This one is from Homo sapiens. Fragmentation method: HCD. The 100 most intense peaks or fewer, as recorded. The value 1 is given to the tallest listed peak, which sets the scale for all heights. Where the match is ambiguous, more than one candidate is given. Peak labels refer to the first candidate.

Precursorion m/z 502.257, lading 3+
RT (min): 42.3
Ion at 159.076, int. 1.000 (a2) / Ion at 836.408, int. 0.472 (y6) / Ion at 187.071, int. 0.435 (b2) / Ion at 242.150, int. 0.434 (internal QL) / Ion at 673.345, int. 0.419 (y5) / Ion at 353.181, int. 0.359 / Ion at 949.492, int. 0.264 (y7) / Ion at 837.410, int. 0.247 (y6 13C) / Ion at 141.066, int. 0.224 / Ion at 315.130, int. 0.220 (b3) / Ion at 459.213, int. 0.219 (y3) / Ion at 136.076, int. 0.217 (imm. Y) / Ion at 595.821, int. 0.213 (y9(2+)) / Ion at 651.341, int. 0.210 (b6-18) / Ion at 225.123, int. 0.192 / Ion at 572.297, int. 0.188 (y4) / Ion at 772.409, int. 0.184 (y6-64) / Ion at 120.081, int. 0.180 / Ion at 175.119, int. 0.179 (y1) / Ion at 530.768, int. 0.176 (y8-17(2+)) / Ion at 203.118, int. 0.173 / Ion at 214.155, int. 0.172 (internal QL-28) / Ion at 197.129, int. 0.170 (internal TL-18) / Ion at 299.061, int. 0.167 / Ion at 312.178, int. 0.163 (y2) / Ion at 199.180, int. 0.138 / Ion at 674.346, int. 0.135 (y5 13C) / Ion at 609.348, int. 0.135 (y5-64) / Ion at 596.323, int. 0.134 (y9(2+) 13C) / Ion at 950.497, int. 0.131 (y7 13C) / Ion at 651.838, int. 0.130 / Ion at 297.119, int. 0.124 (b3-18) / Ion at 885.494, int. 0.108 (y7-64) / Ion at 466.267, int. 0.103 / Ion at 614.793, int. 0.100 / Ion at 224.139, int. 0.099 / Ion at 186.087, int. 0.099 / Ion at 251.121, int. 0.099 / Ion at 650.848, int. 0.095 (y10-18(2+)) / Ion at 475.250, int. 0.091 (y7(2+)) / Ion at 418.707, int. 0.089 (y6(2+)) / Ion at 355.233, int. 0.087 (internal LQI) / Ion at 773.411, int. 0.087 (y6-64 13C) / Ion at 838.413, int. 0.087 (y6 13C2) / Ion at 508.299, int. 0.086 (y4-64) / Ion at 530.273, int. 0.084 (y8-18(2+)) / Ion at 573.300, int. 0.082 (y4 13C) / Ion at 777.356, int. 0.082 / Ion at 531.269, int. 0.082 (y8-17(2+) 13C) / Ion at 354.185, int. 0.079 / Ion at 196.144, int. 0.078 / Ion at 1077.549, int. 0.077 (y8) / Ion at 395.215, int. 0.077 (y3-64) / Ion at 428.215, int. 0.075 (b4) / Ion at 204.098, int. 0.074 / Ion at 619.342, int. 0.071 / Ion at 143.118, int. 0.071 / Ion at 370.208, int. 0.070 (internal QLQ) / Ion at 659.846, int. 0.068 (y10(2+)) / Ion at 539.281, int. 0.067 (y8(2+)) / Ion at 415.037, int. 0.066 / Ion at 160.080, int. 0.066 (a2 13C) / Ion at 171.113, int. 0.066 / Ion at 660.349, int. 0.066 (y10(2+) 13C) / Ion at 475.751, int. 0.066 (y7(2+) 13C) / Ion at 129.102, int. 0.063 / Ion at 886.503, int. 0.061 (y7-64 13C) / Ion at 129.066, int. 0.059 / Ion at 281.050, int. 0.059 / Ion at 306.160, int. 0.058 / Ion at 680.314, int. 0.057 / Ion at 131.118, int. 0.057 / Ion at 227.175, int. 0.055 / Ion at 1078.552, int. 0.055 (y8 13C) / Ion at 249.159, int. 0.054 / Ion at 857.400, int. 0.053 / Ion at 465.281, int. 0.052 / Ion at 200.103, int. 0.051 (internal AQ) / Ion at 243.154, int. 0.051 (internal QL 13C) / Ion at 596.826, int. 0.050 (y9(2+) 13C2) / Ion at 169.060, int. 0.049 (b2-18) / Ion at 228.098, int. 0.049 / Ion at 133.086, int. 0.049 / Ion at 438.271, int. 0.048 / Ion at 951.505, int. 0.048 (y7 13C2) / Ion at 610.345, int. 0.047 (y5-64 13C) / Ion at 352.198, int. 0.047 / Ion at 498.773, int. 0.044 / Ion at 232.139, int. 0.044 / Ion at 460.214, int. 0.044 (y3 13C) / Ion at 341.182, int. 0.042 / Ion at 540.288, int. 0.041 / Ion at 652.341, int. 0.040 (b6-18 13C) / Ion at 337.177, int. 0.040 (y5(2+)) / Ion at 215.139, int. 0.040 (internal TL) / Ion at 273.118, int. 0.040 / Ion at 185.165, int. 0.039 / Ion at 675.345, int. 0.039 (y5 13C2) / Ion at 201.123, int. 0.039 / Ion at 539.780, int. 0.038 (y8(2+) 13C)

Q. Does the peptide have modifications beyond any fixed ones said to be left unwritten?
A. Yes - oxidation on M10.

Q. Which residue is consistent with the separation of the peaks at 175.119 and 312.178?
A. A gap of 137.059 fits histidine (H), residue mass 137.059.

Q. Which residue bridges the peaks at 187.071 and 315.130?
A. The gap amounts to 128.059; the matching residue is glutamine (Q) at residue mass 128.059.

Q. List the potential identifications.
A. DAQLQIYTLM(ox)HR
Probability: 99%

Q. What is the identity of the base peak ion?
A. The identity of the m/z 159.076 peak is a2: the first 2 residues (DA), charge 1+, minus CO.

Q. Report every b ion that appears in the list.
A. b2, b3 and b4.

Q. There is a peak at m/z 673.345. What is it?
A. m/z: 673.345 | Ion: y5 | Description: the last 5 residues (TLMHR), charge 1+

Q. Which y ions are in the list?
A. y1, y2, y3, y4, y5, y6, y7, y8, y9 and y10.